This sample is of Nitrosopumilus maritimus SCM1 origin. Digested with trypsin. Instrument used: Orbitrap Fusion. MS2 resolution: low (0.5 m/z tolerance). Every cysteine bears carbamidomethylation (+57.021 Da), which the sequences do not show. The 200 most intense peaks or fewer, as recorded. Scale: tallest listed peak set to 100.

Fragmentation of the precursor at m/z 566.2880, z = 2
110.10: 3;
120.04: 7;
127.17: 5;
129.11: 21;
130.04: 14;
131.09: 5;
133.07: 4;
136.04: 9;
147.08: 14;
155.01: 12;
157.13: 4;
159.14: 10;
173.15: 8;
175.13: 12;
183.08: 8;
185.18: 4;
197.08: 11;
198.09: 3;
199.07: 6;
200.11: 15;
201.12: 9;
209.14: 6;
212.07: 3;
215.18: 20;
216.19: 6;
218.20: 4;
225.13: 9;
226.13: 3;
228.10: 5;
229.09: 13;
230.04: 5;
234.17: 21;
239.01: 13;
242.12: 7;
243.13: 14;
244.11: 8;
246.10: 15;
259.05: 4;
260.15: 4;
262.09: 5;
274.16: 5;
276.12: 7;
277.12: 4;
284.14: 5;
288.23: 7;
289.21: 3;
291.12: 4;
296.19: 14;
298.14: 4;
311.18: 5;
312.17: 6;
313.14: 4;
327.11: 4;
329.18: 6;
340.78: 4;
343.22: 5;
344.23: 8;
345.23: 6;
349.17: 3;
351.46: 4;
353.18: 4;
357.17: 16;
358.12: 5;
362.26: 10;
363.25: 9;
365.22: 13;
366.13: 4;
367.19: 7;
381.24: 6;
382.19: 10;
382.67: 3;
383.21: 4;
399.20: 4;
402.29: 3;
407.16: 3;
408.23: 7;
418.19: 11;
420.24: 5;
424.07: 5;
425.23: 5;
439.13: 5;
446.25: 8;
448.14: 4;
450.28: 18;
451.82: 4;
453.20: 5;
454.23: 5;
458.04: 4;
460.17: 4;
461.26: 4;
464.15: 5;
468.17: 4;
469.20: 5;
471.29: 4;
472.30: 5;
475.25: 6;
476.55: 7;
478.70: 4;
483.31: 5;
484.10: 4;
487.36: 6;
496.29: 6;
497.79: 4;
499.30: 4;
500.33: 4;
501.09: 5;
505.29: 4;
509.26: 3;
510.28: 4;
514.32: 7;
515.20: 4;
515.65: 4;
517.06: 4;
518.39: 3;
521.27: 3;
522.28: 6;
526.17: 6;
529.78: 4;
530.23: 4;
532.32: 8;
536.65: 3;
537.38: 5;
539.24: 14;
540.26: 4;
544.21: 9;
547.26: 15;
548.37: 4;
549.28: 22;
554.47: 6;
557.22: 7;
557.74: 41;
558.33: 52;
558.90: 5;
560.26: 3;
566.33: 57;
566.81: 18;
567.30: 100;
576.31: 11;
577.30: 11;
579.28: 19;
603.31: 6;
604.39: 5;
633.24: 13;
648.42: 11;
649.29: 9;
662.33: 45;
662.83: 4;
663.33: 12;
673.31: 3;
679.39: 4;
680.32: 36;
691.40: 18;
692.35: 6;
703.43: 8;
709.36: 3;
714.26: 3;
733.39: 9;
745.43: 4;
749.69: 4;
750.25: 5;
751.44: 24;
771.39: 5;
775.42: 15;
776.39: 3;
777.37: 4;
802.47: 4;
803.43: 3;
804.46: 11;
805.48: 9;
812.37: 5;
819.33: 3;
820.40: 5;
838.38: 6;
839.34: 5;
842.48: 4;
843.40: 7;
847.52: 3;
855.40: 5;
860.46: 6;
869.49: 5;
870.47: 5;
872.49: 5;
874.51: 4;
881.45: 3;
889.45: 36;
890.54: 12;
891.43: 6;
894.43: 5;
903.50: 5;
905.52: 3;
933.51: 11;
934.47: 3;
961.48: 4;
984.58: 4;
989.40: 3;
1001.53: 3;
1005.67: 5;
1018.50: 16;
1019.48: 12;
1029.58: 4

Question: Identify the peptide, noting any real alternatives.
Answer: IENIDEATAR
Estimated confidence: 0.99

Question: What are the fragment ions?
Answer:
y(6) 662.33
prec-H2O 2+ 557.74
y(8) 889.45
a(2) 215.18
b(3) 357.17
y(9) 1018.50
y(5) 547.26
y(7) 775.42
y(2) 246.10
b(2) 243.13
y(2)-NH3 229.09
y(1) 175.13
y(8) isotope 890.54
y(9) isotope 1019.48
y(4) 418.19
b(2)-H2O 225.13
b(3) isotope 358.12
y(2)-H2O 228.10
b(4)-NH3 453.20
y(5) isotope 548.37
y(5)-NH3 530.23
y(1)-H2O 157.13
b(6) 714.26
y(7) isotope 776.39

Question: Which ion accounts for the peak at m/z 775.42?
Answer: The ion y(7) accounts for m/z 775.42: the last 7 residues (IDEATAR), charge 1+.

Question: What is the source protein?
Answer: Chromosome segregation and condensation protein ScpB (Nmar_0521, A9A204), residues 4 to 13.

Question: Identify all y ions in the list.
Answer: y1, y2, y4, y5, y6, y7, y8 and y9.